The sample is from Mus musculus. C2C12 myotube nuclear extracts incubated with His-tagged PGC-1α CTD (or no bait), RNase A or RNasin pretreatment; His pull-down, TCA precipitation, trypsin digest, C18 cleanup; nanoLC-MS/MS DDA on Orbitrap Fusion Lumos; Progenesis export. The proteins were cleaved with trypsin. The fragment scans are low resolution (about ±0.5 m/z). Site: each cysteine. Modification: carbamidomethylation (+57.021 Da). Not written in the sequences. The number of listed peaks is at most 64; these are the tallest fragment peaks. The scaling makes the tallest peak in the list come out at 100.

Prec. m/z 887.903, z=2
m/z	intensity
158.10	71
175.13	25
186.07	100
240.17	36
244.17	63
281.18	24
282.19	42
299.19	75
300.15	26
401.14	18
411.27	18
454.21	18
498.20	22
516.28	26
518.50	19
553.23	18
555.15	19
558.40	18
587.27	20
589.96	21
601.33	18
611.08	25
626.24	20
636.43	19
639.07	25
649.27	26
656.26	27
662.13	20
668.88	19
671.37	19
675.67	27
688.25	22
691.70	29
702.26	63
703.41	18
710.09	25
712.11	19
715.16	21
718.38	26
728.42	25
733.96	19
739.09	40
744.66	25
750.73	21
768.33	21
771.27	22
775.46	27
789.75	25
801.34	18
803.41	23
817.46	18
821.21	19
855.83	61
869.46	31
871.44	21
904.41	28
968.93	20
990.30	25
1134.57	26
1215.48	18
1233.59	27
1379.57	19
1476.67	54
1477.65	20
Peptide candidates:
  NAIPSDSEADSDTEVPK - fairly confident, 90%
Mods: none
Formula: C72H115N19O33
Cleavages seen: 6 of 16
Protein: RNA polymerase-associated protein LEO1 (Leo1, Q5XJE5)
Protein's organism: Mus musculus
Precursor neutral mass: 1773.791 Da
Residues whose order the peaks leave open: N1-A2, S5-D10, D12-V15, P16-K17
Fragment assignments: [(158.10, "a2"), (186.07, "b2"), (244.17, "y2"), (281.18, "b3-18"), (282.19, "b3-17"), (299.19, "b3"), (671.37, "y6-17"), (688.25, "y6"), (739.09, "y14^2+"), (775.46, "y7"), (1379.57, "y13"), (1476.67, "y14"), (1477.65, "y14 13C")]